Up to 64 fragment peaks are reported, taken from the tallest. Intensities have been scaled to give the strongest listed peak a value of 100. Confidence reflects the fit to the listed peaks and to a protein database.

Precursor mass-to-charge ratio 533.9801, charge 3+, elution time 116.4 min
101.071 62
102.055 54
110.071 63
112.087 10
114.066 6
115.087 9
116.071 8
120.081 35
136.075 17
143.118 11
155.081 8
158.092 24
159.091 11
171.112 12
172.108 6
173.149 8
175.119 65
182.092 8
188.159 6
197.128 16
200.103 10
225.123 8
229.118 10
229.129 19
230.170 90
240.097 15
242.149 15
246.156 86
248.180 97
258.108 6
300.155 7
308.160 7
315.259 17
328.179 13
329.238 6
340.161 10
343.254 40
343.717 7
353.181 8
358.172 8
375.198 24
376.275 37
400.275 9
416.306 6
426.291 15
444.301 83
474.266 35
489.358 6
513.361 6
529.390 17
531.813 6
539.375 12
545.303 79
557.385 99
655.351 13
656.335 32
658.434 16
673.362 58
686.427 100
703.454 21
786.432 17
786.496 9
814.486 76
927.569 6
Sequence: [+229.1629]-LTLEQLQAVEAR [0.99]
Calculated monoisotopic mass: 1598.9195 Da
Intensity explained: 74%
Bond coverage: 11 of 11
Protein's organism: Mus musculus
Order taken from the database: none
Peak assignments: {"y1": 175.119, "y2": 246.156, "y3": 375.198, "y4": 474.266, "y5": 545.303, "y6": 673.362, "b1": 343.254, "b2": 444.301, "b3": 557.385, "b4": 686.427, "b5": 814.486, "b6": 927.569, "y1-NH3": 158.092, "y2-NH3": 229.129, "y3-NH3": 358.172, "y6-H2O": 655.351, "y6-NH3": 656.335, "y6-H2O^2": 328.179, "b2-H2O": 426.291, "b3-H2O": 539.375, "a1": 315.259, "a2": 416.306, "a3": 529.390, "a4": 658.434, "a5": 786.496, "internal-AV-CO": 143.118, "internal-AV": 171.112, "internal-QA-CO": 172.108, "internal-QA": 200.103, "internal-VE": 229.118, "internal-EQ-H2O": 240.097, "internal-QL": 242.149, "internal-EQ": 258.108, "internal-AVE": 300.155, "Imm-Q": 101.071, "Imm-E": 102.055, "Imm-R-NH3": 112.087, "intact tag": 230.170}

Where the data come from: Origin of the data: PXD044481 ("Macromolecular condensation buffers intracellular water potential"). The sample was taken from Mus musculus. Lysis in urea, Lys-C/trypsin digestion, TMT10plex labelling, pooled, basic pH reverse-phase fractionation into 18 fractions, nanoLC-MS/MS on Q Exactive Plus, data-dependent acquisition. Sample conditions: material: primary lung fibroblasts; tmt channels: control, hypoosmotic, hyperosmotic, low temperature, high temperature (duplicates) mixed in one run. Digest: trypsin. Spectra were acquired by HCD fragmentation.